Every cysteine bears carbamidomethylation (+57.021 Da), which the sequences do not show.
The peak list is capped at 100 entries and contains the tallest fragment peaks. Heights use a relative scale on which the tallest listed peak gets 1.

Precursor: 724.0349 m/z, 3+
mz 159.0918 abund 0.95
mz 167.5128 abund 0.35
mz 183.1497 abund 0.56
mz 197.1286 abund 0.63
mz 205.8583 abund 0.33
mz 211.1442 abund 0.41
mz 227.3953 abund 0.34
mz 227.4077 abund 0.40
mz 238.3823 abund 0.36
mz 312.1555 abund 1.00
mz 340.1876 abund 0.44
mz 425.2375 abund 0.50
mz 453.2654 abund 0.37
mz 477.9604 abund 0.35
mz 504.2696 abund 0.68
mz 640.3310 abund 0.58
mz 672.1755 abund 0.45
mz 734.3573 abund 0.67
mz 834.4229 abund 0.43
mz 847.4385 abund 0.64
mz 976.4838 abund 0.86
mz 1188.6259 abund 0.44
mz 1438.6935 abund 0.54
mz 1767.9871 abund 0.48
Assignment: PVDLSQWTGPLELTEVEEK, probability 90%
Mods: none | Theoretical neutral mass: 2169.0841 Da | Mass error: -0.6 ppm | Bonds covered: 8 of 18 | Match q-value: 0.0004 | Observed mass: 2169.083 Da | Order not fixed by the main ion series: P1-V2, S5-Q6, W7-L11, T14-E15, V16-K19
Fragment assignments:
- 504.27: y4
- 734.36: y6
- 847.44: y7
- 976.48: y8
- 197.13: b2
- 312.16: b3
- 425.24: b4
- 640.33: b6
- 183.15: int(PL-CO)
- 211.14: int(PL)
- 340.19: int(PLE)
- 159.09: W immonium

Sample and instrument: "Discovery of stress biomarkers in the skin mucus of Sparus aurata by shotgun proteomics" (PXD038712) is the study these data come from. The sample comes from Sparus aurata. Skin mucus diluted, solubilised with DTT/EDTA buffer, cleaned up with a 2D clean-up kit, SP3 preparation, trypsin/LysC digestion; nanoLC C18 (50 cm) on Q Exactive, positive DDA top-10 HCD. The sample was digested using trypsin. The mass spectrometer used for acquisition was Q Exactive.